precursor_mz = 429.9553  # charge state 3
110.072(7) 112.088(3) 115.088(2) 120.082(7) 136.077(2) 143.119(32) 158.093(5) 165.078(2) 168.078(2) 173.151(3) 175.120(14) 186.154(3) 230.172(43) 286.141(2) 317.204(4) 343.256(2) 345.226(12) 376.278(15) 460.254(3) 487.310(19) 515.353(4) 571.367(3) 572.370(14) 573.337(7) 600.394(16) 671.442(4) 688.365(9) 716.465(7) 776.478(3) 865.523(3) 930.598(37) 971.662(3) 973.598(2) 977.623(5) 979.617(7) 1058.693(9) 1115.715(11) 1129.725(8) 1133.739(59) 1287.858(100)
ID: [+229.1629]-SLGLVGRK[+229.1629]
Conf.: very likely, 95%
Modified residues: a TMT 6/10/11-plex tag on the N-terminus and a TMT 6/10/11-plex tag on K8 | Chemical formula: C52[13C]8H108N14[15N]2O14 | Calculated monoisotopic mass: 1286.8440 Da | Bonds covered: 4 of 7 | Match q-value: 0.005 | Protein match: Large ribosomal subunit protein uL3 (rplC, Q0K619) | Species: Cupriavidus necator | Neutral mass: 1286.844 Da
Assigned peaks: 1287.858 -> precursor, 230.172 -> intact tag, 487.310 -> b3, 600.394 -> b4, 376.278 -> y1, 572.370 -> y3-NH3, 671.442 -> y4-NH3, 317.204 -> b1, 515.353 -> y2-NH3, 112.088 -> immonium R-NH3, 971.662 -> y7

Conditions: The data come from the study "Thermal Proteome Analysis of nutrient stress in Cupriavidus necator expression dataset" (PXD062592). This sample is of Cupriavidus necator H16 origin. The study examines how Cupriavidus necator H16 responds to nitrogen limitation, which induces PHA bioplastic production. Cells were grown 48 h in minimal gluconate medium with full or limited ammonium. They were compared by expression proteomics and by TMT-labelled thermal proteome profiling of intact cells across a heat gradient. Sample conditions: strain: H16; material: cells. The protease here was trypsin. Instrument = Q Exactive. The peak lists were processed by MaxQuant, which moves fragments of known charge to their 1+ m/z.